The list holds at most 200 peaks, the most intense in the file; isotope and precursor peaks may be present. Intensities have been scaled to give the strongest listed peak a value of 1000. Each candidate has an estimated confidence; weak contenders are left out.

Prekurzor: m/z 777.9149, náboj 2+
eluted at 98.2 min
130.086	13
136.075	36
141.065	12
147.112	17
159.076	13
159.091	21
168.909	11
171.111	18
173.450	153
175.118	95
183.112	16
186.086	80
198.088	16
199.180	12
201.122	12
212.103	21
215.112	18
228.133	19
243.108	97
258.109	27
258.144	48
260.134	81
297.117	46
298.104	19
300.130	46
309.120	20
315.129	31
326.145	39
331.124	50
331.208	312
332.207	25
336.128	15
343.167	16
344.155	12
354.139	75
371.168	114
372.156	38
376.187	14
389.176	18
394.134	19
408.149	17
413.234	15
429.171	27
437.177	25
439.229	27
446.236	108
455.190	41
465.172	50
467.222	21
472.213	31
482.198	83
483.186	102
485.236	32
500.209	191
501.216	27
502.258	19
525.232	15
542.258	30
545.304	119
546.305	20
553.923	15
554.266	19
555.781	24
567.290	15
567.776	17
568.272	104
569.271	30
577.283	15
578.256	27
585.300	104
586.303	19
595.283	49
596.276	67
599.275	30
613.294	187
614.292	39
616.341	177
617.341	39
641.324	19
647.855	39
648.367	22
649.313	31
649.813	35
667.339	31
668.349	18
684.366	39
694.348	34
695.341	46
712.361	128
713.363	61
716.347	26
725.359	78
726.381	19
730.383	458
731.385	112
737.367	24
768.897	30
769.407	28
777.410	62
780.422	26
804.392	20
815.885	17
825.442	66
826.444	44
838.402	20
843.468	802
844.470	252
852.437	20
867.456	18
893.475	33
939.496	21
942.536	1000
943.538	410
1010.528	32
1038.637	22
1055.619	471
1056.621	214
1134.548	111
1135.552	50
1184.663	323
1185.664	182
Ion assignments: 171.11: internal AV, 175.12: y(1), 186.09: b(3), 215.11: a(4), 228.13: internal LN, 243.11: b(4), 258.11: internal QE, 297.12: internal GQE-H2O, 300.13: internal GGGQ, 315.13: internal GQE, 331.21: y(3), 354.14: b(5)-NH3, 371.17: b(5), 413.23: y(8)-H2O++, 446.24: y(4), 472.21: a(6), 482.20: b(6)-H2O, 483.19: b(6)-NH3, 500.21: b(6), 501.22: b(6) iso1, 545.30: y(5), 546.31: y(5) iso1, 585.30: a(7), 586.30: a(7) iso1, 595.28: b(7)-H2O, 613.29: b(7), 614.29: b(7) iso1, 616.34: y(6), 617.34: y(6) iso1, 647.86: y(12)-H2O++, 684.37: a(8), 694.35: b(8)-H2O, 695.34: b(8)-NH3, 712.36: b(8), 713.36: b(8) iso1, 730.38: y(7), 731.39: y(7) iso1, 825.44: b(9), 826.44: b(9) iso1, 843.47: y(8), 844.47: y(8) iso1, 939.50: b(10), 942.54: y(9), 943.54: y(9) iso1, 1010.53: b(11), 1055.62: y(10), 1056.62: y(10) iso1, 1184.66: y(11), 1185.66: y(11) iso1
Hits:
1. AGGGQEIVLNAVDGVR	secure
Chemical formula: C65H111N21O23; Share of listed intensity explained: 76%; Cleavages seen: 12 of 15; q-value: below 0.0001; Protein match: FAD-dependent oxidoreductase (WMQ36_23550, A0ABV1DC47); Taxon: Enterocloster hominis; Residues whose order the peaks leave open: A1-G3, G14-V15

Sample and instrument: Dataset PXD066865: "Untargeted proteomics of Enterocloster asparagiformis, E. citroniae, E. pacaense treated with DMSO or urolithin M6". Experimental condition: material: cell lysate; treatment: vehicle (DMSO); time: 4 h. Digestion of the proteins employed trypsin. Measurements were performed with Orbitrap Fusion as the instrument.